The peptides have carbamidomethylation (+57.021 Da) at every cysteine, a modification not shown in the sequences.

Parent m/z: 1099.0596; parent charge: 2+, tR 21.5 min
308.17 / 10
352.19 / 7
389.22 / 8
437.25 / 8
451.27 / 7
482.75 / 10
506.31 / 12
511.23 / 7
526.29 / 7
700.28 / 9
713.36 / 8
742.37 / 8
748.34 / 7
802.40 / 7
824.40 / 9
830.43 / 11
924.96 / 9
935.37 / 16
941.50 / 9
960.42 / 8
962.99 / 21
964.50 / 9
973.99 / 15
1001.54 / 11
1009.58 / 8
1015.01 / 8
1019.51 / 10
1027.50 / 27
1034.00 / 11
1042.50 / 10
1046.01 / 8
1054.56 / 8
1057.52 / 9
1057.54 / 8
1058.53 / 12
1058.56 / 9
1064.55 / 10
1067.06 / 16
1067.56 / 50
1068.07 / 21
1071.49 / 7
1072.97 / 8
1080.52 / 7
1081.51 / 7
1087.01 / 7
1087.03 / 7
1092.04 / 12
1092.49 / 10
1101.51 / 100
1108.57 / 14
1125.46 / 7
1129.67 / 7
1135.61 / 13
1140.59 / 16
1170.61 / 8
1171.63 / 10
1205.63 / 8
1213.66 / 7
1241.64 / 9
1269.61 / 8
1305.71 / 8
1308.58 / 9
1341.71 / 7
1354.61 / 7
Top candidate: LHTVYQSVELPETHQM(+15.99)LR (strong, 90%)
Chemical formula: C96H153N27O30S
Monoisotopic mass: 2196.0997 Da
Precursor mass error: +2.2 ppm
Explained intensity: 19%
Bond coverage: 7 of 17
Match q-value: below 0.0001
Species: Mus musculus
Measured neutral mass: 2196.105 Da
Order not fixed by the main ion series: T3-V4, Y5-Q6, S7-V8, P11-R18
Peak annotations:
308.17 / 10 unknown
352.19 / 7 unknown
389.22 / 8 unknown
437.25 / 8 unknown
451.27 / 7 b(4)
482.75 / 10 unknown
506.31 / 12 unknown
511.23 / 7 unknown
526.29 / 7 unknown
700.28 / 9 unknown
713.36 / 8 unknown
742.37 / 8 b(6)
748.34 / 7 unknown
802.40 / 7 unknown
824.40 / 9 unknown
830.43 / 11 unknown
924.96 / 9 unknown
935.37 / 16 unknown
941.50 / 9 unknown
960.42 / 8 unknown
962.99 / 21 unknown
964.50 / 9 unknown
973.99 / 15 y(16)++
1001.54 / 11 unknown
1009.58 / 8 unknown
1015.01 / 8 unknown
1019.51 / 10 unknown
1027.50 / 27 y(8)
1034.00 / 11 y(17)-NH3++
1042.50 / 10 y(17)++
1046.01 / 8 unknown
1054.56 / 8 unknown
1057.52 / 9 unknown
1057.54 / 8 b(9)
1058.53 / 12 unknown
1058.56 / 9 unknown
1064.55 / 10 unknown
1067.06 / 16 precursor-CH4SO++
1067.56 / 50 unknown
1068.07 / 21 unknown
1071.49 / 7 unknown
1072.97 / 8 unknown
1080.52 / 7 unknown
1081.51 / 7 unknown
1087.01 / 7 unknown
1087.03 / 7 unknown
1092.04 / 12 unknown
1092.49 / 10 unknown
1101.51 / 100 unknown
1108.57 / 14 unknown
1125.46 / 7 unknown
1129.67 / 7 unknown
1135.61 / 13 unknown
1140.59 / 16 y(9)
1170.61 / 8 b(10)
1171.63 / 10 unknown
1205.63 / 8 y(10)-CH4SO
1213.66 / 7 unknown
1241.64 / 9 unknown
1269.61 / 8 y(10)
1305.71 / 8 unknown
1308.58 / 9 unknown
1341.71 / 7 unknown
1354.61 / 7 unknown

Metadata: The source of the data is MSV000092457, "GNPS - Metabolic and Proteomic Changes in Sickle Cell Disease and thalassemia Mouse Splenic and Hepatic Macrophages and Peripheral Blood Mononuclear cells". The specimen is from Mus musculus. The sample: material: spleen macrophages; health: beta-thalassemia; genotype: Hbbth3/+ (heterozygous beta1/beta2 globin deletion). Proteins were cut into peptides with trypsin. Run on timsTOF Pro 2.